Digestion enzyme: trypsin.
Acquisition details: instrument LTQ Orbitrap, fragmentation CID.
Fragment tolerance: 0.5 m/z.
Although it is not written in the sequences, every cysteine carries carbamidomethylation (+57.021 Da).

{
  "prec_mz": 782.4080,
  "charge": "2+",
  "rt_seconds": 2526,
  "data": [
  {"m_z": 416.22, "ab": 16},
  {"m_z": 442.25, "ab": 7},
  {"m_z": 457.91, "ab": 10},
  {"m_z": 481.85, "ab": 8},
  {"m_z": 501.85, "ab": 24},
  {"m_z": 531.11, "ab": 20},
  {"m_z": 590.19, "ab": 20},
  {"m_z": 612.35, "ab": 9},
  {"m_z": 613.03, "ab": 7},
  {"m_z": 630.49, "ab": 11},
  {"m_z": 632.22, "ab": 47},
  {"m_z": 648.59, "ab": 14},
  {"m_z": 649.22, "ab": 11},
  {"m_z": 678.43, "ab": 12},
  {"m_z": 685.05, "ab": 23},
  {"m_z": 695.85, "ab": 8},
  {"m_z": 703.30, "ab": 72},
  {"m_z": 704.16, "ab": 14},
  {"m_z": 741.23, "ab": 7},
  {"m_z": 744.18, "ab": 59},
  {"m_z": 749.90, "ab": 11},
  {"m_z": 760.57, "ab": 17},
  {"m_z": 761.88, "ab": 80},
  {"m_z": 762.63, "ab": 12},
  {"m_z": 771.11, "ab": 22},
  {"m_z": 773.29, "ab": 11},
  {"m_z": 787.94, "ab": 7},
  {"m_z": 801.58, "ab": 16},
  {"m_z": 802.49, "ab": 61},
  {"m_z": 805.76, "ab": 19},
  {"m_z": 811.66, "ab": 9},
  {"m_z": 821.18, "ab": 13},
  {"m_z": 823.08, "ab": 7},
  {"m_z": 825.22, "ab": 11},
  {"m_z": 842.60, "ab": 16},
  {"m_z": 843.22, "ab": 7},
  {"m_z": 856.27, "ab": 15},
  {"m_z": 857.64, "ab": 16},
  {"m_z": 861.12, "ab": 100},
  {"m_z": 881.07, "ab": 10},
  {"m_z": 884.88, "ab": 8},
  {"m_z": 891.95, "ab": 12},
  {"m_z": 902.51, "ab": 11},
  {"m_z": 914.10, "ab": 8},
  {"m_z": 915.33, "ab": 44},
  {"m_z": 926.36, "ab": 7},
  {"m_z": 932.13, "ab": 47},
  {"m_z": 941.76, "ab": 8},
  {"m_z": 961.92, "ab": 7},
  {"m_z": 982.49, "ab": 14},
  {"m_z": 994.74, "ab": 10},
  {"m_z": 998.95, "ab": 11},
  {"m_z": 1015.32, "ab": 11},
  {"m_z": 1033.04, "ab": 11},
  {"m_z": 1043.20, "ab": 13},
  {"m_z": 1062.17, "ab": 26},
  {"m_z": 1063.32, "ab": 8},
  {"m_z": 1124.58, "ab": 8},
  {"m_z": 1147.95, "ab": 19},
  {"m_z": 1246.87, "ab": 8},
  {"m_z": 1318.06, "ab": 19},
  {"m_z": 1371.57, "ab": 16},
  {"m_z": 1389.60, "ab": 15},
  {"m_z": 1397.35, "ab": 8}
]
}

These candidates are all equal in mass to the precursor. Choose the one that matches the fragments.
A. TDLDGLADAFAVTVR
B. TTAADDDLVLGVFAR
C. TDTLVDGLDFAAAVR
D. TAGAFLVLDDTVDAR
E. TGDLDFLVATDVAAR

Option E. A count of matched b and y ions gives 4 for A, 4 for B, 3 for C, 4 for D and 15 for E.

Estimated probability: 99%
Interpreted peaks:
mz,ion
416.22,y4
501.85,b5
531.11,y5
632.22,y6
649.22,b6
703.30,y7
704.16,y7 M+1
744.18,b7-H2O
773.29,prec-H2O^2
802.49,y8
843.22,b8-H2O
861.12,b8
914.10,b9-H2O
915.33,y9
932.13,b9
1015.32,b10-H2O
1371.57,b14-H2O
1389.60,b14